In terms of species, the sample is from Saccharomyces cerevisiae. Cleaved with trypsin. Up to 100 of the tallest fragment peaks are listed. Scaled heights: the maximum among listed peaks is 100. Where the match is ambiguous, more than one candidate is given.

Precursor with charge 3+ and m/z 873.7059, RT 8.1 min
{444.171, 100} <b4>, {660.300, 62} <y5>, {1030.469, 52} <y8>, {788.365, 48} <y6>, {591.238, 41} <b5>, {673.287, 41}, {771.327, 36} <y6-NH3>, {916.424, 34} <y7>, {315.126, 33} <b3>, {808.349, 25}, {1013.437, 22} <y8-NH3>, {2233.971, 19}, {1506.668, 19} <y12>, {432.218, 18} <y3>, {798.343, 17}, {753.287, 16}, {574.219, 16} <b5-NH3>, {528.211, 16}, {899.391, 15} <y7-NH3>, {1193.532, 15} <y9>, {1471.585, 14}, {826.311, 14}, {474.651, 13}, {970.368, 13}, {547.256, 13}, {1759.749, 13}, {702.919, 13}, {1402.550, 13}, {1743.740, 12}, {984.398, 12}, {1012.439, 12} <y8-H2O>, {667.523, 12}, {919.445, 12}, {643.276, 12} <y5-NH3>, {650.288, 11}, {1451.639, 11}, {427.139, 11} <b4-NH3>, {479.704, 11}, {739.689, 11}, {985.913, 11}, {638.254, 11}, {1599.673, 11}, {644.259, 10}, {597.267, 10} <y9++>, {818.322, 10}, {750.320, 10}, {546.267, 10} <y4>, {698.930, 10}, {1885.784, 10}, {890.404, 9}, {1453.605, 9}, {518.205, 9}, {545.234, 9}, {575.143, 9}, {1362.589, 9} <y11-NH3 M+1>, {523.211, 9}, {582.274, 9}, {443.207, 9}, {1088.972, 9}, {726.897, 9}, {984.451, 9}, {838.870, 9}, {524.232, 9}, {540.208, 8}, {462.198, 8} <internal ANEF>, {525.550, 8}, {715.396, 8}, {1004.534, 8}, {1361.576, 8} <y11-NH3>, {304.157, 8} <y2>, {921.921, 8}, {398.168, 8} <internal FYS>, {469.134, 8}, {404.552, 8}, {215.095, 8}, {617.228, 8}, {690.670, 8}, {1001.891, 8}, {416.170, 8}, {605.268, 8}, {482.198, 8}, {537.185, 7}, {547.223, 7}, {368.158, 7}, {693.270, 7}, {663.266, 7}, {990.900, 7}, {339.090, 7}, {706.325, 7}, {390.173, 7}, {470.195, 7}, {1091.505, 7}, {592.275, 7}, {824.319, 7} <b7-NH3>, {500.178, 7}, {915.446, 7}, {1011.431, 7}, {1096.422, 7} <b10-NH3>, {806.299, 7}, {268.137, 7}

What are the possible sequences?
[+42.0106]-SANEFYSSGQQGQYNQQNNQER
Probability: 99%

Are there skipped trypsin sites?
None present.